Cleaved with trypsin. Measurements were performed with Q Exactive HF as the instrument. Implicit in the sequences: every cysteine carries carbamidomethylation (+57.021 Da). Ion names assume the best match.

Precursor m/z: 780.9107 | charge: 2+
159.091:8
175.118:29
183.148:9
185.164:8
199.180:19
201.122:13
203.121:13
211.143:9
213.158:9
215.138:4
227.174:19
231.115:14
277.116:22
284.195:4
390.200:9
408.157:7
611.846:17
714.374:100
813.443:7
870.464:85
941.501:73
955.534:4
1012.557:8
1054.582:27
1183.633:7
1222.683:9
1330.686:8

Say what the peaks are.
y1: 175.12
y6: 714.37
y7: 813.44
y8: 870.46
y9: 941.50
y10: 1054.58
y11: 1183.63
y12: 1330.69
b2: 231.12
a2: 203.12
int(FE): 277.12
int(FEL): 390.20
int(MFE): 408.16

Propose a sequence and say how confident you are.
VMFELAGVPEELAR - confident

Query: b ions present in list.
b2.

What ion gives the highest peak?
m/z 714.374 is identified as y6, representing the last 6 residues (PEELAR), charge 1+.

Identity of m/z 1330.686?
That peak, m/z 1330.686, is y12: the last 12 residues (FELAGVPEELAR), charge 1+.

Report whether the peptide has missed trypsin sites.
No, none.